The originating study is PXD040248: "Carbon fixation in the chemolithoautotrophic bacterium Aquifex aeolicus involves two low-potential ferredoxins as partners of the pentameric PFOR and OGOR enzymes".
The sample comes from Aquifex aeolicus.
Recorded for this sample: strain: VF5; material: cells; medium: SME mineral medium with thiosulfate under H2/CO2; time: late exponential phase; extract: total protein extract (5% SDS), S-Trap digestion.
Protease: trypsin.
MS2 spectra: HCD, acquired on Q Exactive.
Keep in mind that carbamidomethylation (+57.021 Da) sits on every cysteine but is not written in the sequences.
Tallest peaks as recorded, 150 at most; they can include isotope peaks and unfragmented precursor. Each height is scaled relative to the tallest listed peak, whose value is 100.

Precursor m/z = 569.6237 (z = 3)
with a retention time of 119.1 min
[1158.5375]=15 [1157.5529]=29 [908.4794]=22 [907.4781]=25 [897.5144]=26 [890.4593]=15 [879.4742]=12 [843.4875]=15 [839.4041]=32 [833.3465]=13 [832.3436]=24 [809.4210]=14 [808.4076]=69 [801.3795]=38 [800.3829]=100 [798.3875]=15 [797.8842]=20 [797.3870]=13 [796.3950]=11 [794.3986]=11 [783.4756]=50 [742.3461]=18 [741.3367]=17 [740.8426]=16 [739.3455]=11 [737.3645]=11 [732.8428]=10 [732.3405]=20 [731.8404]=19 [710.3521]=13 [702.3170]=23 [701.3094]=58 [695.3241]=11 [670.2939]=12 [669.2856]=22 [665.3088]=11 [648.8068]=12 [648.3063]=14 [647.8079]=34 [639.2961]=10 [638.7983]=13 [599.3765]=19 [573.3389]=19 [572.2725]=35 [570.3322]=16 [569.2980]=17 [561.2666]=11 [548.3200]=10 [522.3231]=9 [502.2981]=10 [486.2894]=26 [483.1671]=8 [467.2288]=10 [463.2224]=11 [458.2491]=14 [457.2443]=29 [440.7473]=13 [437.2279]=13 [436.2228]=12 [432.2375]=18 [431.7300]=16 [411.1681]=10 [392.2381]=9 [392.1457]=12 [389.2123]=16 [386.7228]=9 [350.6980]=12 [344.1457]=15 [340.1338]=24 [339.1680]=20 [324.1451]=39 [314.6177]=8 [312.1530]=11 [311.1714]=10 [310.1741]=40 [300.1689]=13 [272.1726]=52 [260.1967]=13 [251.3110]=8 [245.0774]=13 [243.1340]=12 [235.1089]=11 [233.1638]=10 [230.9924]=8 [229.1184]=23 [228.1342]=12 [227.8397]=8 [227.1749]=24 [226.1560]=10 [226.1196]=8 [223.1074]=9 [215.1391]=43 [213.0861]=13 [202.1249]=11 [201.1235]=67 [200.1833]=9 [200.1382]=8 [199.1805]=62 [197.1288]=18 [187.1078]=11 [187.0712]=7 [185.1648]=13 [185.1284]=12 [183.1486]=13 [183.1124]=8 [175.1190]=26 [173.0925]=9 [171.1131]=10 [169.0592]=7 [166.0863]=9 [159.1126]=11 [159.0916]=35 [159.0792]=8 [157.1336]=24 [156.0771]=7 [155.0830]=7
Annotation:
310.17	y2 +YK
457.24	y3 +F
572.27	y4 +D
701.31	y5 +E
800.38	y6 +V
1157.55	y10
647.81	y11^2 +H
740.84	y12^2 +W
797.39	y13^2 +L
227.17	b2 +IL
808.41	b7
907.48	b8 +V
638.80	y11-18^2
731.84	y12-18^2
732.34	y12-17^2
890.46	b8-17
199.18	a2
344.15	int VED
392.15	int EDF
437.23	int LWH
159.09	immonium W
200.18	a2 M+1
458.25	y3 M+1
639.30	y11-18^2 M+1
648.31	y11^2 M+1
648.81	y11^2 M+2
702.32	y5 M+1
732.84	y12-17^2 M+1
797.88	y13^2 M+1
798.39	y13^2 M+2
801.38	y6 M+1
908.48	b8 M+1
Call: ILWHSNGVVEDFYK (99%)
Calculated monoisotopic mass: 1705.8464 Da | Error: +1.7 ppm | Share of listed intensity explained: 40% | Organism: Aquifex aeolicus | Order taken from the database: S5-G7, Y13-K14